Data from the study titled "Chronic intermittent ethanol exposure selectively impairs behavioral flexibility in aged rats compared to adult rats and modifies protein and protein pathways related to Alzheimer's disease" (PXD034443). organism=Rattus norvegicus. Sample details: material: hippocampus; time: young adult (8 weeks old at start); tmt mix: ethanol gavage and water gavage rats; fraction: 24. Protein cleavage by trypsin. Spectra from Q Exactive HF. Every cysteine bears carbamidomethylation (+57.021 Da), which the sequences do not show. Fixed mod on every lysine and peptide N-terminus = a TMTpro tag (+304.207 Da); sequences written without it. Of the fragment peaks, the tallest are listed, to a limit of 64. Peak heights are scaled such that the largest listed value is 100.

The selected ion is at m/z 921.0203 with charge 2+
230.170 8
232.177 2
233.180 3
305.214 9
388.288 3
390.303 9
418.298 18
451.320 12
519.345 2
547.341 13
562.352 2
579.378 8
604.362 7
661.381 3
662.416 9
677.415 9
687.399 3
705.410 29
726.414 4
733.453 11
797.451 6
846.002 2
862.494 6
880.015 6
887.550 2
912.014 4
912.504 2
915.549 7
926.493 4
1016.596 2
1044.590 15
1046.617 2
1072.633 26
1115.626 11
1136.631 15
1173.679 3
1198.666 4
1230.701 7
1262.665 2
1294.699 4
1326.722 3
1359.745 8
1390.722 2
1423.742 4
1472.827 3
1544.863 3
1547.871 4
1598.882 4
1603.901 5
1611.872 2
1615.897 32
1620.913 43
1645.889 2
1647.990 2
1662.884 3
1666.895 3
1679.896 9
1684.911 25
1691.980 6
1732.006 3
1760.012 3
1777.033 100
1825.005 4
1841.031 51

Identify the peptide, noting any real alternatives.
IEGTPLEAM[Oxidation]QK (confidence 99%)

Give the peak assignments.
305.21,tag ion
390.30,a1
418.30,b1
451.32,y1
519.35,a2
547.34,b2
562.35,y2-NH3
579.38,y2
604.36,b3
662.42,y3-CH4SO
677.42,a4
687.40,b4-H2O
705.41,b4
726.41,y3
733.45,y4-CH4SO
797.45,y4
862.49,y5-CH4SO
887.55,a6
912.01,p-H2O++
912.50,p-NH3++
915.55,b6
926.49,y5
1016.60,a7
1044.59,b7
1072.63,y7-CH4SO
1115.63,b8
1136.63,y7
1173.68,y8-CH4SO
1198.67,b9-CH4SO
1230.70,y9-CH4SO
1262.67,b9
1294.70,y9
1326.72,b10-CH4SO
1359.75,y10-CH4SO
1390.72,b10
1423.74,y10
1841.03,p

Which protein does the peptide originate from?
NADH dehydrogenase [ubiquinone] 1 beta subcomplex subunit 3 (Ndufb3, A0A8I5Y9A4), residues 34 to 44 (not unique: other genes encoding it, 3).

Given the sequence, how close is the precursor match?
Expected m/z 921.0203; deviation 0.0 ppm.

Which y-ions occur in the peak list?
y1, y2, y3, y4, y5, y7, y9 and y10.

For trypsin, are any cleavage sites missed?
None.